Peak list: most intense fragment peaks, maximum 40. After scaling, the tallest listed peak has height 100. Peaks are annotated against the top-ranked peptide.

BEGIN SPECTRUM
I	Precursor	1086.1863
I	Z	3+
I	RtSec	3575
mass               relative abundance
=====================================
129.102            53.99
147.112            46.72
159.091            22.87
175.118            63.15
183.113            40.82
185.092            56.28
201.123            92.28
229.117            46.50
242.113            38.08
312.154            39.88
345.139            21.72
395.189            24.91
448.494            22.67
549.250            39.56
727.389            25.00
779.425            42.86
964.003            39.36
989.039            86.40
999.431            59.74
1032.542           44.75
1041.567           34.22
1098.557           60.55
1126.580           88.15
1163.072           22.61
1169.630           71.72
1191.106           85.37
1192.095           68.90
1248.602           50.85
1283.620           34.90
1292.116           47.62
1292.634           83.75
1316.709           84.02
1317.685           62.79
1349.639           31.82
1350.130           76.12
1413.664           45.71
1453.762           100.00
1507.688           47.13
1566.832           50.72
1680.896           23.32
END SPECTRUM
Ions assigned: 175.12 = y1+; 1041.57 = y9+; 1169.63 = y10+; 1316.71 = y11+; 1453.76 = y12+; 727.39 = y12++; 1566.83 = y13+; 989.04 = y17++; 1032.54 = y18++; 1191.11 = y21++; 1248.60 = y22++; 1292.12 = y23++; 1349.64 = y24++; 1413.66 = y26++; 229.12 = b2+; 1283.62 = y23-NH3++; 312.15 = b3-H2O+; 201.12 = a2+; 185.09 = internal SP; 345.14 = internal TGAD; 1350.13 = y24++ isotope
Best match: EVTTGADSN[+0.9840]GEMSPAELLHFQQQQALQVAR
Confidence in the match: 0.80
Next best: another sequence or form, 0.20
Neutral mass: 3255.537 Da

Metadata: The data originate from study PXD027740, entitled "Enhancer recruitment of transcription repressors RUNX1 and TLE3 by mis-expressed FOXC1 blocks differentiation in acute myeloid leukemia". Organism(s): Homo sapiens. Recorded for this sample: strain: Fujioka; material: cultured cells, crosslinked nuclear lysate; clinical group: acute myeloid leukemia; treatment: FOXC1 antibody pull-down; extract: RIME immunoprecipitate. Proteins were digested with trypsin. The measurements used Q Exactive as the mass spectrometer and HCD for fragmentation.